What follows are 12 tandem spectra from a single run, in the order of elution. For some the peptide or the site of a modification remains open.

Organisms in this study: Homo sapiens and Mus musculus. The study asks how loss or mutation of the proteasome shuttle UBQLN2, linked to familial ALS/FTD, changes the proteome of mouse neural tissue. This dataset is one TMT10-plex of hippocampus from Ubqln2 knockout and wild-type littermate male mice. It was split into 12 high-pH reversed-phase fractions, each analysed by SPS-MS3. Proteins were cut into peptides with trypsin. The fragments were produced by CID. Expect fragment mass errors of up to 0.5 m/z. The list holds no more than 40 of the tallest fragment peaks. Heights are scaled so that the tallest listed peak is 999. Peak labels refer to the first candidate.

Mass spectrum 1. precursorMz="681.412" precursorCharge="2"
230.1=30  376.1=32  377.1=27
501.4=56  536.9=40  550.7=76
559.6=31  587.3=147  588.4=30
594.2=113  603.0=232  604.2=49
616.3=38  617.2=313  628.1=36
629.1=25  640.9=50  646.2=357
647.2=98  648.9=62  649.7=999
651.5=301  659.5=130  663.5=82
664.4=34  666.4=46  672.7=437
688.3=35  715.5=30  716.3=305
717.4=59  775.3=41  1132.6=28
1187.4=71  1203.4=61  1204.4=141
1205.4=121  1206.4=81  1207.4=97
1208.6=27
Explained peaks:
672.7	p-H2O²⁺
646.2	y6
716.3	b2
587.3	b1
594.2	b7²⁺
647.2	y6 iso1
717.4	b2 iso1
775.3	y7
628.1	y6-H2O
688.3	a2
588.4	b1 iso1
Candidates, best first:
- (+229.16)-K(+229.16)EPSTVSR (prob. 98%)

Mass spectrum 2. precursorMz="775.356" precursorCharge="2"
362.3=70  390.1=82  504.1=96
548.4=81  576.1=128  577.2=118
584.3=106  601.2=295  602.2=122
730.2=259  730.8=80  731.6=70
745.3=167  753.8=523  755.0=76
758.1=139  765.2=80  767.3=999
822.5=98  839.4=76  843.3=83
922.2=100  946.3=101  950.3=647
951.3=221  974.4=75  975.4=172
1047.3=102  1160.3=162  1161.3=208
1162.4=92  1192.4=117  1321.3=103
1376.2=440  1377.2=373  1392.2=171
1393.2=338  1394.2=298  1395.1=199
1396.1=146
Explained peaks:
767.3	p-NH3²⁺
730.2	b5
975.4	a7
576.1	b3
843.3	b6
548.4	a3
974.4	y9
Candidates, best first:
- (+229.16)-EGC(+57.02)PGLC(+57.02)NSNGR (prob. 90%)

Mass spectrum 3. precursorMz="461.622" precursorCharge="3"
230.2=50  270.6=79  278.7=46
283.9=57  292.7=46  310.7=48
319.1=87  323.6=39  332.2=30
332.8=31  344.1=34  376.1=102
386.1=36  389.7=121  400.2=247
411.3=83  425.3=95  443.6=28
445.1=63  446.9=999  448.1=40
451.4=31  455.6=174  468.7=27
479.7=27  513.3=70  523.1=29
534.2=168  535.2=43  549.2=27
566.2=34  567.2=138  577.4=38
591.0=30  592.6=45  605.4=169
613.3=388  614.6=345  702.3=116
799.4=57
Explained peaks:
446.9	y2
400.2	y6²⁺
455.6	p-H2O³⁺
605.4	y4
534.2	y3
567.2	b3-NH3
389.7	b5²⁺
702.3	y5
376.1	y1
425.3	b6²⁺
799.4	y6
535.2	y3 iso1
448.1	y2 iso1
386.1	b1
566.2	b3-H2O
468.7	b7²⁺
Candidates, best first:
- (+229.16)-RPTPPASAK(+229.16) (prob. 99%)

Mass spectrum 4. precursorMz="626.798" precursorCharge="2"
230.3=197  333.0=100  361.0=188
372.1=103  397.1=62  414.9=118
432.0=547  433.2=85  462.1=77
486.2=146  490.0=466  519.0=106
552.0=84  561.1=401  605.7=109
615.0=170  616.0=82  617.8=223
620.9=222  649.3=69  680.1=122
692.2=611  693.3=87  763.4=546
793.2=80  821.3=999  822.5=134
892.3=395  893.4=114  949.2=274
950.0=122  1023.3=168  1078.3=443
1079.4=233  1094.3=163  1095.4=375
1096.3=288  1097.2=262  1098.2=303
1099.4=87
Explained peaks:
821.3	b5
692.2	y5
432.0	y3
763.4	y6
490.0	b2
1078.3	b7
561.1	y4 or b3
892.3	y7
949.2	b6
1079.4	b7 iso1
617.8	p-H2O²⁺
361.0	b1
950.0	b6 iso1
893.4	y7 iso1
333.0	a1
693.3	y5 iso1
433.2	y3 iso1
462.1	a2
Candidates, best first:
- (+229.16)-MEAMEQER (prob. 99%)

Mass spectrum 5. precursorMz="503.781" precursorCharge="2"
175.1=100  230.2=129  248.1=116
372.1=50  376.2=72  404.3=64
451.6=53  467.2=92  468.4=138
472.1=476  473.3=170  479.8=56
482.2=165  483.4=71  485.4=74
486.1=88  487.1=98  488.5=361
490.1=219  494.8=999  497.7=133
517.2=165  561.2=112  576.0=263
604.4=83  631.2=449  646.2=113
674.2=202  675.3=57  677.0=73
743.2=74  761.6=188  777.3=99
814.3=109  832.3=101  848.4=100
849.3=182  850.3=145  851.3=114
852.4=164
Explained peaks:
494.8	p-H2O²⁺
472.1	b2-H2O
490.1	b2
674.2	b4
517.2	y5
646.2	y6
561.2	b3
814.3	b6-H2O
832.3	b6
175.1	y1
743.2	b5-H2O
675.3	b4 iso1
Candidates, best first:
- (+229.16)-MEALSAR (prob. 99%)

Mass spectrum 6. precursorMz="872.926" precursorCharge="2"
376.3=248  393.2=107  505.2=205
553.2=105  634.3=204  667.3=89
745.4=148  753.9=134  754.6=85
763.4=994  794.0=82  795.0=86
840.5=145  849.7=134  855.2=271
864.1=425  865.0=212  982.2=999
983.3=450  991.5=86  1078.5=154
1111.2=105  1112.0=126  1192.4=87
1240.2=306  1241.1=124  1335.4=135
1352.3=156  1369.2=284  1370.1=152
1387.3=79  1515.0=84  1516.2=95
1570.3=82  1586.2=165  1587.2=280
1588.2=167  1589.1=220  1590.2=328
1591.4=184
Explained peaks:
982.2	b6
763.4	y4
983.3	b6 iso1
864.1	p-H2O²⁺
1240.2	b8
1369.2	b9
376.3	y1
505.2	y2
634.3	y3
1352.3	y9 or b9-NH3
1078.5	y7
1370.1	b9 iso1
1335.4	y9-NH3
1241.1	b8 iso1
393.2	b1
553.2	b2
1111.2	b7
667.3	b3
1192.4	y8
991.5	y6
Candidates, best first:
- (+229.16)-YC(+57.02)NSLDEEEK(+229.16) (prob. 99%)

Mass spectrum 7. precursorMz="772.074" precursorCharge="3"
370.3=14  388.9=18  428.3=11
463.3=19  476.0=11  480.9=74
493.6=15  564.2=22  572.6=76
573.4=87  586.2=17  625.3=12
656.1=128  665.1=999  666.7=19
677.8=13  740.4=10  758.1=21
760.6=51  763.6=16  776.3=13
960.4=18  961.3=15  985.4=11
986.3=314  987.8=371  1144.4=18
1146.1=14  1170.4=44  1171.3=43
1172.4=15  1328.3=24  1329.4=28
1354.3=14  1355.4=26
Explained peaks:
665.1	y11²⁺
986.3	b8
656.1	y11-H2O²⁺ or y11-NH3²⁺
572.6	y9²⁺
480.9	y7²⁺
1170.4	b10
1144.4	y9
Candidates, best first:
- (+229.16)-MGPSSSPIPSPSPSPTDSK(+229.16) (prob. 90%)

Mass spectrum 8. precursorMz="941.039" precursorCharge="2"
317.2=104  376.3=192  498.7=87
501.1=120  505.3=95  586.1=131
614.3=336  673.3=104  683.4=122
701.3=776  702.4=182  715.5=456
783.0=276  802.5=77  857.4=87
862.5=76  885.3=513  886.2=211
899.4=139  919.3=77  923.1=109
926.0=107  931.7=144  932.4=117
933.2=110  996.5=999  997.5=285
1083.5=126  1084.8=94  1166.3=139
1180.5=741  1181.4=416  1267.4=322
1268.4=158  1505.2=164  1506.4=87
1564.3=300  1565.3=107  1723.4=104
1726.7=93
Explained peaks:
996.5	y7
701.3	b5
1180.5	y9
885.3	b7
715.5	y4
1181.4	y9 iso1
614.3	b4
1267.4	y10
997.5	y7 iso1
783.0	y13²⁺
886.2	b7 iso1
376.3	y1
702.4	b5 iso1
1268.4	y10 iso1
931.7	p-H2O²⁺
1166.3	b10
899.4	y6
586.1	a4
1083.5	y8
683.4	b5-H2O
501.1	b3
317.2	b1
673.3	a5
505.3	y2
498.7	y7²⁺
857.4	a7
802.5	y5
Candidates, best first:
- (+229.16)-SPSLSPSPPSPIEK(+229.16) (prob. 55%)
- (+229.16)-SPSLSPSPPSPLEK(+229.16) (prob. 40%)
These differ only by I and L, which have the same mass.

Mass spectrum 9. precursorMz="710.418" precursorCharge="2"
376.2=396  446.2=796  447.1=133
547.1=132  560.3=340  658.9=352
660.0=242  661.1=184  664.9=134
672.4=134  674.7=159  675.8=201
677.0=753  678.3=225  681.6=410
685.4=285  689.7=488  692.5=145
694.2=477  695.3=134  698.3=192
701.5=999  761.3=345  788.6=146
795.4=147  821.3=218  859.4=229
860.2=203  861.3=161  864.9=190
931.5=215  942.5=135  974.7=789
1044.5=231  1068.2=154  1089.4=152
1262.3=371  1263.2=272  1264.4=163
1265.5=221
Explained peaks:
701.5	p-H2O²⁺
446.2	b2
974.7	y6
376.2	y1
761.3	b4
560.3	y3
1044.5	b7
931.5	b6
1089.4	y7
447.1	b2 iso1
Candidates, best first:
- (+229.16)-TDWEVAIK(+229.16) (prob. 99%)

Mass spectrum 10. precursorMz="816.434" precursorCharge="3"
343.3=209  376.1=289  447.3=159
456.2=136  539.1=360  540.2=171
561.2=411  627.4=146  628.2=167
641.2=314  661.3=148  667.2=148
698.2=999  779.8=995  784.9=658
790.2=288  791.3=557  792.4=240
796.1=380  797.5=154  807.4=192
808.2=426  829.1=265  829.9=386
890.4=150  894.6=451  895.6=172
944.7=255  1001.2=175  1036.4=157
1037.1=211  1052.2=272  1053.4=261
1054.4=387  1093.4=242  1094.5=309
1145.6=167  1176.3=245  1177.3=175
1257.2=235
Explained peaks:
698.2	b10²⁺
779.8	b11²⁺
791.3	y5
894.6	b13²⁺
561.2	y3
829.9	y12²⁺
539.1	b3-NH3
641.2	b9²⁺
376.1	y1
790.2	b5
1052.2	y16²⁺
1053.4	y7
792.4	y5 iso1
1001.2	b15²⁺
540.2	b3-NH3 iso1
1036.4	b16²⁺
890.4	y6
Candidates, best first:
- (+229.16)-DPNAYPQEHLYVMVNAK(+229.16) (prob. 99%)

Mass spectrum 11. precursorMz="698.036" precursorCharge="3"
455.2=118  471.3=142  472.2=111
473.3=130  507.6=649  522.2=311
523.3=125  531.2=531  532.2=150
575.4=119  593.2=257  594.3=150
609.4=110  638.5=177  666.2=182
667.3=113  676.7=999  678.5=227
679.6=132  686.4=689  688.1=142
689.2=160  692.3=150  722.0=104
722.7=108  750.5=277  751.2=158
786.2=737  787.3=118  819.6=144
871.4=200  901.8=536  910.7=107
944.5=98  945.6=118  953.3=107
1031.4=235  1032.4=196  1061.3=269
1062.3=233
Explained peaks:
676.7	b10-H2O²⁺
786.2	b12²⁺
531.2	y9²⁺
522.2	y4
750.5	b11²⁺
1061.3	y9
593.2	y5
1031.4	b7
1032.4	b7 iso1
692.3	p-H2O³⁺
471.3	b2
523.3	y4 iso1
944.5	b6
Candidates, best first:
- (+229.16)-QLPQFTSPELEAPYSR (prob. 90%)

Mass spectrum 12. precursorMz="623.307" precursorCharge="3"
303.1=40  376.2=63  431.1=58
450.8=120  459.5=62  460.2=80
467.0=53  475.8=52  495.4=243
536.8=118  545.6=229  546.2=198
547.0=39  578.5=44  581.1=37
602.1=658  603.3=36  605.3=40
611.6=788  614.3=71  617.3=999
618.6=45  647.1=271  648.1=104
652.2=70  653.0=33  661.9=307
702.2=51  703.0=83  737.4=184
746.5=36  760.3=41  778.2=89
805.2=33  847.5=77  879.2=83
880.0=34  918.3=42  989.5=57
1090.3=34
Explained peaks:
617.3	p-H2O³⁺
611.6	b9²⁺
602.1	b9-H2O²⁺
661.9	b10²⁺
647.1	y5
495.4	b7²⁺
545.6	b8²⁺
546.2	y4
536.8	b8-H2O²⁺
648.1	y5 iso1
778.2	y6
879.2	y7
847.5	b13²⁺
431.1	y3
989.5	b7
475.8	y8²⁺
918.3	b6
760.3	y6-H2O
303.1	y2
1090.3	b8
805.2	b5
Candidates, best first:
- (+229.16)-DPFDTLATMTDQQR (prob. 99%)